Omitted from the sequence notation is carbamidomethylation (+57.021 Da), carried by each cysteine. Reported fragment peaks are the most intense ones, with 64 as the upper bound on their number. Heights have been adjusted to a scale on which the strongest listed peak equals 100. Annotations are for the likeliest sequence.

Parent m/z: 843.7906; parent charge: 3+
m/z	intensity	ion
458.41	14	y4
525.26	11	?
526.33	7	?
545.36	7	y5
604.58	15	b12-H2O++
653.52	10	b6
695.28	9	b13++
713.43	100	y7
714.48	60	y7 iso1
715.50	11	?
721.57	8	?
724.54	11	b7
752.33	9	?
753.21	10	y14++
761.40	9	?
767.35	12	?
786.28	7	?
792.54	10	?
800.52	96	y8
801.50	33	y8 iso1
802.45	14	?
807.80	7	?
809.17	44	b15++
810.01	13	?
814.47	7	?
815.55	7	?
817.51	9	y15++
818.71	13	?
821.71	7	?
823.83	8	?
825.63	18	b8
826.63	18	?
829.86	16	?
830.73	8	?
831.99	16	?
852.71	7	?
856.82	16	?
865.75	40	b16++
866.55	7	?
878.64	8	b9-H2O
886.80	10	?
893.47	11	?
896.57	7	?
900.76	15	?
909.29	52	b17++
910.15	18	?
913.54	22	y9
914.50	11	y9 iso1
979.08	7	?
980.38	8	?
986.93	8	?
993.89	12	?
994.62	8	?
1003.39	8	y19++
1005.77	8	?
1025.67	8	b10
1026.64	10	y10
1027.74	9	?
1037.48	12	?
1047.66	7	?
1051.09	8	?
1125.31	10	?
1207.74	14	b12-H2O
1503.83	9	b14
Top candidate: LVQAIQATAETVYDILSPASPVSR
How sure: 0.99
Could also be: none
PTMs: none
Elemental formula: C112H185N29O37
Precursor mass error: +0.5 ppm
Explained intensity: 60%
Bonds covered: 13 of 23
Protein match: Autophagy-related protein 2 homolog A (Atg2a, Q6P4T0)
Protein positions: 1780-1803
Taxon: Mus musculus

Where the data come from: The biological source of the sample is Mus musculus. Experimental condition: run type: fraction series; material: brain; extract: whole proteome, in-gel tryptic digest; fraction: 3. The digestion used trypsin. Fragmentation by CID; spectra measured on LTQ Orbitrap. MS2 resolution: low (0.5 m/z tolerance).